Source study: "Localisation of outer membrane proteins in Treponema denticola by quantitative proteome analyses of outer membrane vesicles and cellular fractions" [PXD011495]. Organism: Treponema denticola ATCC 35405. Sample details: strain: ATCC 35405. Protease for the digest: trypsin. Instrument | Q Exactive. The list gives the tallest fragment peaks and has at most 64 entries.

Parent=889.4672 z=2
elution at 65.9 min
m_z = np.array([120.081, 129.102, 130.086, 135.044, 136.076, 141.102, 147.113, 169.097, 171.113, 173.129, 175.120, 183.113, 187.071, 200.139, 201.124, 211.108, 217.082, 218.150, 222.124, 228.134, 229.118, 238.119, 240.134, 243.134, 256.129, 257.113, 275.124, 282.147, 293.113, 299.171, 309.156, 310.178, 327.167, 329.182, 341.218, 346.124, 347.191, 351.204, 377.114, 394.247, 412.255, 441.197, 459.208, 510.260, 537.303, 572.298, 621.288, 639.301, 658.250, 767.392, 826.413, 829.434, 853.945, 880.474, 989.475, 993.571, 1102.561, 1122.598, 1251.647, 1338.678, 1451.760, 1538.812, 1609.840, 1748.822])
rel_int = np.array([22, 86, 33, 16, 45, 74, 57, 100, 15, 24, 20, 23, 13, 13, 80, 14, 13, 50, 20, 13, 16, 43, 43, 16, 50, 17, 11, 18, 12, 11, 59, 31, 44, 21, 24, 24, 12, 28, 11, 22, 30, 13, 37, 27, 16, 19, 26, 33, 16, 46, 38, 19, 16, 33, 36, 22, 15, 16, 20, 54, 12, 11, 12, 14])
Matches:
#1 APASISEELIKEYEAK (almost certain, 99%)
PTMs: none | Chemical formula: C79H128N18O28 | Measured neutral mass: 1776.920 Da | Residues whose order the peaks leave open: none
What each peak is:
- 129.102: y1-H2O
- 130.086: y1-NH3
- 136.076: Y immonium
- 141.102: a2
- 147.113: y1
- 169.097: b2
- 200.139: y2-H2O
- 201.124: y2-NH3
- 217.082: int. SE
- 218.150: y2
- 222.124: b3-H2O
- 238.119: int. PAS-H2O
- 240.134: b3
- 243.134: int. EL
- 256.129: int. PAS
- 293.113: int. EY
- 299.171: a4
- 309.156: b4-H2O
- 327.167: b4
- 329.182: y3-H2O
- 346.124: int. SEE
- 347.191: y3
- 459.208: int. ISEE
- 510.260: y4
- 621.288: y5-H2O
- 639.301: y5
- 767.392: y6
- 853.945: y15 2+
- 880.474: y7
- 993.571: y8
- 1122.598: y9
- 1251.647: y10
- 1338.678: y11
- 1451.760: y12
- 1538.812: y13
- 1609.840: y14